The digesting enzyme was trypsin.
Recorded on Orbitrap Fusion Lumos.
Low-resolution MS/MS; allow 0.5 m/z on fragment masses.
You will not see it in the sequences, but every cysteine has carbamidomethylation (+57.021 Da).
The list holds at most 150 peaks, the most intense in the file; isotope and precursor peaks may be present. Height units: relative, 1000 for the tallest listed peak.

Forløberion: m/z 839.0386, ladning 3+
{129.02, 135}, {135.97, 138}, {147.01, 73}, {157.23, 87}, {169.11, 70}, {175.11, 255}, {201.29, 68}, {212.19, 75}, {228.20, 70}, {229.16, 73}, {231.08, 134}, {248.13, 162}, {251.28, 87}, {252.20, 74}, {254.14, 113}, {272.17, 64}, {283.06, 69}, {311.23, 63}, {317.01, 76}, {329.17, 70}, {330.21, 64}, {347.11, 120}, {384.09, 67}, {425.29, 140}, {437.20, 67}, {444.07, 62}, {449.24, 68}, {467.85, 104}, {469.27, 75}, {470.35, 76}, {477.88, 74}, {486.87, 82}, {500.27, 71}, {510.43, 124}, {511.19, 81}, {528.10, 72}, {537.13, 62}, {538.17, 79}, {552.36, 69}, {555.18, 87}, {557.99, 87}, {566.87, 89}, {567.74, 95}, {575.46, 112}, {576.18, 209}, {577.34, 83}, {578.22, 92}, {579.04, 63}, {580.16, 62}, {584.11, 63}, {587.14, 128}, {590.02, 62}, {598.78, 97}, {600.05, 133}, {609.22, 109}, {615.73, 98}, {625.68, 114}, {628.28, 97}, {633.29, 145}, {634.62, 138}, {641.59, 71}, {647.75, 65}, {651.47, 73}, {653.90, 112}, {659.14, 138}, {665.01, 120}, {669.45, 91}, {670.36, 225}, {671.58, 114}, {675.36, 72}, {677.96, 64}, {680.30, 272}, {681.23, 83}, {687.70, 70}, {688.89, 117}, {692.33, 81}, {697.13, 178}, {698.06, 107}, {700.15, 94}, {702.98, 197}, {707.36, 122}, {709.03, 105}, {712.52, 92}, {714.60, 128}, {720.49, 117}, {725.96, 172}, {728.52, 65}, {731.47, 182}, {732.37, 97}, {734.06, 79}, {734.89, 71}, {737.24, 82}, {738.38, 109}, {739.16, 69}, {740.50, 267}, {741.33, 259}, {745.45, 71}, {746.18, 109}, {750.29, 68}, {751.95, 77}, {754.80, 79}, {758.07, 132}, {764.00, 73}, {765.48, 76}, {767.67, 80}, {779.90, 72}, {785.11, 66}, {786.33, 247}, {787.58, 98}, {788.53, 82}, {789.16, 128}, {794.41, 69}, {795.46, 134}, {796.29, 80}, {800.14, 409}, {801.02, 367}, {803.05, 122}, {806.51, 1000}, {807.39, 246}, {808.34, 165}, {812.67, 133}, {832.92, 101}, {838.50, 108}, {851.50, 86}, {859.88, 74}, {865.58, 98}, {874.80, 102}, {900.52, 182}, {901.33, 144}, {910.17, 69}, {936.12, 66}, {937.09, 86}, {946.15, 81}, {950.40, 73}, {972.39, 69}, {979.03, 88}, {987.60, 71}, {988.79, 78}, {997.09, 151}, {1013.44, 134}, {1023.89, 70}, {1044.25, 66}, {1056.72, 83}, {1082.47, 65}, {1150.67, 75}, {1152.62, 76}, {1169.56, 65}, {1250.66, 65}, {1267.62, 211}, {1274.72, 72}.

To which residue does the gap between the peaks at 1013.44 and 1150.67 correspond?
Delta = 137.23; match: histidine (H) (residue mass 137.06).

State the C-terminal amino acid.
R = arginine.

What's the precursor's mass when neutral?
Multiplying (m/z − 1.00728) by 3 gives a neutral mass of 2514.094 Da.

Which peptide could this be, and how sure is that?
RPVASSAGS[+79.9663]ENNDHLDDMNHLR
How sure: very likely
Other candidates: RPVASS[+79.9663]AGSENNDHLDDMNHLR - long shot
The doubt is over which residue is modified.

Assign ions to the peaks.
[(175.11, "y1"), (254.14, "b2"), (425.29, "y3"), (625.68, "b12^2"), (651.47, "b7-H2O"), (669.45, "b7"), (670.36, "y5"), (702.98, "b14-H3PO4^2"), (751.95, "b14^2"), (795.46, "b9-H3PO4"), (796.29, "b9-H3PO4+i"), (800.14, "b15-NH3^2"), (806.51, "parent-H3PO4^3"), (900.52, "y7"), (997.09, "b19-H3PO4^2"), (1013.44, "y8"), (1150.67, "y9"), (1152.62, "b12-H3PO4"), (1250.66, "b12"), (1267.62, "b13-H3PO4")]

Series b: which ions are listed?
b2, b7, b12 and b14.

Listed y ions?
y1, y3, y5, y7, y8 and y9.